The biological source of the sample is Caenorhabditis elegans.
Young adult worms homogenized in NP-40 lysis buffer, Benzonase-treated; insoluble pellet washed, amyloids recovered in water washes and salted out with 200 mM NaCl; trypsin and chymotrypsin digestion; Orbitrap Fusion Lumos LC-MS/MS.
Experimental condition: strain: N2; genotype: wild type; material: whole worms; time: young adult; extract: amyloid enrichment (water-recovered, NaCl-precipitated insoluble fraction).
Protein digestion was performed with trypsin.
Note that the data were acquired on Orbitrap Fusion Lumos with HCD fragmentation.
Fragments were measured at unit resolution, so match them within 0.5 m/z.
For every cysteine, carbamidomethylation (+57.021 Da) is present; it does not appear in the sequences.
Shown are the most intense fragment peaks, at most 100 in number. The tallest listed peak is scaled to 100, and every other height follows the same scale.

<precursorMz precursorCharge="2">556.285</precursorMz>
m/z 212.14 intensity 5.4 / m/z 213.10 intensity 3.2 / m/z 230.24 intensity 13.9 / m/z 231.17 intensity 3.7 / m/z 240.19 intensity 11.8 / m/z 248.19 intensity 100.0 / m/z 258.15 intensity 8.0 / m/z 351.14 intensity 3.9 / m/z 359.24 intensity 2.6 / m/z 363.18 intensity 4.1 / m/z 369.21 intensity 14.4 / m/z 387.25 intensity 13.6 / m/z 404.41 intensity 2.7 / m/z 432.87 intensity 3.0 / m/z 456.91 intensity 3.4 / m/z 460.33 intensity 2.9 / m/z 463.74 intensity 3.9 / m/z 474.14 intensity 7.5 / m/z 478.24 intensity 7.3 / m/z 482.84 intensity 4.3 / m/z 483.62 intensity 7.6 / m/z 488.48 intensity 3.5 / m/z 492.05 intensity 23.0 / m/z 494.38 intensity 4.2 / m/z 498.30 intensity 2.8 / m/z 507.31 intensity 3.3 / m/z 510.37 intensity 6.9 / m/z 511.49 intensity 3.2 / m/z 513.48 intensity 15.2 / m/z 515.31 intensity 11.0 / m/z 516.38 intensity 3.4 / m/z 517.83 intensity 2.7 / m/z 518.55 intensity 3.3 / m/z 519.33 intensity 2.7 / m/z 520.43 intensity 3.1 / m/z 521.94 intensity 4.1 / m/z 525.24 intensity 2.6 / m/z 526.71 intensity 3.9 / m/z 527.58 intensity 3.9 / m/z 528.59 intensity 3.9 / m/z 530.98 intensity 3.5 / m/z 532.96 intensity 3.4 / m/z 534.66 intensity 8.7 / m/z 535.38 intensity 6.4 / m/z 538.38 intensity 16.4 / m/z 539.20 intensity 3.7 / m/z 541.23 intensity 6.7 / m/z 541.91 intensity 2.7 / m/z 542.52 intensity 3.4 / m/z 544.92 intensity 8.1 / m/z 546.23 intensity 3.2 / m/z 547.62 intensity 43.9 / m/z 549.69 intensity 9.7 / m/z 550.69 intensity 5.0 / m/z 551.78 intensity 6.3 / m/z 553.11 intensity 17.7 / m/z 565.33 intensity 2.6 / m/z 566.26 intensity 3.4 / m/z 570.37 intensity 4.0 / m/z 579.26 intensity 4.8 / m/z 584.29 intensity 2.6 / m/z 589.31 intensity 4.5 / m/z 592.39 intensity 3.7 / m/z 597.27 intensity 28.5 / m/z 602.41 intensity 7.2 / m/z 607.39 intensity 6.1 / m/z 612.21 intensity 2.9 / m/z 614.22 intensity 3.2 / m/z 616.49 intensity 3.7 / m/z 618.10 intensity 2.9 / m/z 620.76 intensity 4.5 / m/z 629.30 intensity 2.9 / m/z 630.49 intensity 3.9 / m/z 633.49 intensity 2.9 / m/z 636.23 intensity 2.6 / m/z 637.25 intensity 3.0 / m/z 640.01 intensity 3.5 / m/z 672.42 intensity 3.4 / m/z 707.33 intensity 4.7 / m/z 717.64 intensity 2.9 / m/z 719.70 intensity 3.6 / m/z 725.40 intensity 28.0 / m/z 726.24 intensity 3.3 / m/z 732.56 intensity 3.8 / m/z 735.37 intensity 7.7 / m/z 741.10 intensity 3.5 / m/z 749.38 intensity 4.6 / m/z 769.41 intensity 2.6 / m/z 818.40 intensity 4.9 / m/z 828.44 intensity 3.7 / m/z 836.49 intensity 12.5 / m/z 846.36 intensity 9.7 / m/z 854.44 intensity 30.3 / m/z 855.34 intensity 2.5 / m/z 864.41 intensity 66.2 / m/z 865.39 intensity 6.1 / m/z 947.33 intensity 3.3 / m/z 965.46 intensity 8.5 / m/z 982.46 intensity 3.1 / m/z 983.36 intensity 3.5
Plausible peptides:
* [Acetyl]-SKEKSFDTK (confidence 99%)
Matched intensity: 58%; Observed mass: 1110.555 Da; Stretches of unproven order: none
Fragment matches: {"248.19": "y2", "363.18": "y3", "597.27": "y5", "725.40": "y6", "854.44": "y7", "982.46": "y8", "492.05": "y8++", "258.15": "b2", "387.25": "b3", "515.31": "b4", "602.41": "b5", "749.38": "b6", "864.41": "b7", "965.46": "b8", "579.26": "y5-H2O", "240.19": "b2-H2O", "369.21": "b3-H2O", "498.30": "b4-NH3", "584.29": "b5-H2O", "846.36": "b7-H2O", "359.24": "a3", "230.24": "a2 or y2-H2O", "836.49": "y7-H2O or a7", "547.62": "prec-H2O++", "516.38": "b4 M+1", "726.24": "y6 M+1", "855.34": "y7 M+1", "865.39": "b7 M+1"}